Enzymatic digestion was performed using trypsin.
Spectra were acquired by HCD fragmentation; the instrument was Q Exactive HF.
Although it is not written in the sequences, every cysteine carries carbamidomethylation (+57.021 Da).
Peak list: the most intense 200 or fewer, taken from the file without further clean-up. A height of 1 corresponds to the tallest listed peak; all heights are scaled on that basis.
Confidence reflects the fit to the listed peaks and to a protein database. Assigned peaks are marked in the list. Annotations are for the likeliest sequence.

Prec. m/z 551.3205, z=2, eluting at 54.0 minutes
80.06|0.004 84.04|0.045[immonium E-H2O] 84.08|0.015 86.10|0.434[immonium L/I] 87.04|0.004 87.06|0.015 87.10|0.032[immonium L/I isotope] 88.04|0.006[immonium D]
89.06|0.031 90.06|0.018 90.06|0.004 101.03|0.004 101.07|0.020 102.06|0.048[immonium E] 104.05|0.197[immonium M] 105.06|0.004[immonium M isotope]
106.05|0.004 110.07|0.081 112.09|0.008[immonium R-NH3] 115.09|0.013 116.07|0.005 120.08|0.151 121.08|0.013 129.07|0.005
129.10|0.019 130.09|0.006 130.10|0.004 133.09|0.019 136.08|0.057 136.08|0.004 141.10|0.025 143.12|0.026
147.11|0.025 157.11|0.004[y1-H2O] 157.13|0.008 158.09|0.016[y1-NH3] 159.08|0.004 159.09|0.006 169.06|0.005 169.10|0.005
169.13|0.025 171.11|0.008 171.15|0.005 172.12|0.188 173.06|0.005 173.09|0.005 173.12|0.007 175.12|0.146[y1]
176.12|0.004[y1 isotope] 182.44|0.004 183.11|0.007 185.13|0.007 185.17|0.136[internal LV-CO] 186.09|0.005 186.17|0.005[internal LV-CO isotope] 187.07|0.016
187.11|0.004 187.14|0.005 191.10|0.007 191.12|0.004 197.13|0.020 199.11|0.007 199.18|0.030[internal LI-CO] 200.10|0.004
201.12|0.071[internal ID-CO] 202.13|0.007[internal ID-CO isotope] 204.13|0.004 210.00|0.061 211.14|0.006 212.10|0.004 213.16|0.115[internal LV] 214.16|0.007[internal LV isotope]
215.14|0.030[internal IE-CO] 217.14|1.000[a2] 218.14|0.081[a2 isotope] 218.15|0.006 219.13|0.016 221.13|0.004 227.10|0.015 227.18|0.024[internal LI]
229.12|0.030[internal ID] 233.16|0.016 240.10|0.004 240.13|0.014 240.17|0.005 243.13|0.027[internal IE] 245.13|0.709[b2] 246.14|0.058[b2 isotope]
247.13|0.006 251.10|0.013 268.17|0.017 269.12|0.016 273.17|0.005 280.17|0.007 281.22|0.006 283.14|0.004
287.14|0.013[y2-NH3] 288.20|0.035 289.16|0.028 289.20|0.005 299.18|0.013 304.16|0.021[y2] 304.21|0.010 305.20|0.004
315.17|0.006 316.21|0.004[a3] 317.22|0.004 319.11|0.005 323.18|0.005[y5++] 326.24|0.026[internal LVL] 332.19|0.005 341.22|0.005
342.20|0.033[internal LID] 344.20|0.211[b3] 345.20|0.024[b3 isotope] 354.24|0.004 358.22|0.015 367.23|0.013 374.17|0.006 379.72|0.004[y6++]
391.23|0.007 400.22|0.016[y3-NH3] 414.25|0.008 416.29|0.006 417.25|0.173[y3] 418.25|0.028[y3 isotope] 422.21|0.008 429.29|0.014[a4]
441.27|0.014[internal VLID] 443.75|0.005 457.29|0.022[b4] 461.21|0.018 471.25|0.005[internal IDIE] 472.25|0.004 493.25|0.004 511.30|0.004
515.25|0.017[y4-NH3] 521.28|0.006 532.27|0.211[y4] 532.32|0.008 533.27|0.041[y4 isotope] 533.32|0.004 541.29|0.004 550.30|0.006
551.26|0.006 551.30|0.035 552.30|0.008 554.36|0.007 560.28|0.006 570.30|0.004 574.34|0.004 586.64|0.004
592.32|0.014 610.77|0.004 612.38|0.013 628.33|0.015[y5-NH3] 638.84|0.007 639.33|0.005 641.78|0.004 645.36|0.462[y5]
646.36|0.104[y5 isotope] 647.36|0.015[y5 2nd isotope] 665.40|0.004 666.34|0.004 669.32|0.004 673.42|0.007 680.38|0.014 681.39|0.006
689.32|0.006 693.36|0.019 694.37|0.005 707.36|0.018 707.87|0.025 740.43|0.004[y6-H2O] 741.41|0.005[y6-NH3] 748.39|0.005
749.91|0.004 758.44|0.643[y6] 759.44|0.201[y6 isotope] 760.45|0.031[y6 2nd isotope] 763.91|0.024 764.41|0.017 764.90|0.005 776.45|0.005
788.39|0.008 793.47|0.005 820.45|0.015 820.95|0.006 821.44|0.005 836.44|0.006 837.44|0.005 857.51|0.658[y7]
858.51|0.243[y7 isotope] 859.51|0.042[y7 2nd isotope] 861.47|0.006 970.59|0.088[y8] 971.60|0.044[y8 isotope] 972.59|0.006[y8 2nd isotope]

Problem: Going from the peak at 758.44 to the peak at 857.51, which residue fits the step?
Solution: Measured gap 99.07 versus residue mass 99.07: a match to valine (V).

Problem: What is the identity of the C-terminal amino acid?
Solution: Arginine, written R.

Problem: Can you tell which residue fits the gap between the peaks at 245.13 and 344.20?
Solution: The distance between the peaks is 99.07, which fits the residue mass of valine (V), 99.07.

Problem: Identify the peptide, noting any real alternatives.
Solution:
  MLVLIDIER, confident, 99%

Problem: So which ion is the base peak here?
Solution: The signal at m/z 217.14 corresponds to a2, namely the first 2 residues (ML), charge 1+, minus CO.

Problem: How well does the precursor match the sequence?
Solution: The calculated m/z comes out at 551.3205, for an error of +0.1 ppm.

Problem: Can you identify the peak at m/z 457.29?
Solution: The ion at m/z 457.29 is b4, corresponding to the first 4 residues (MLVL), charge 1+.

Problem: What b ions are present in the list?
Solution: b2, b3 and b4.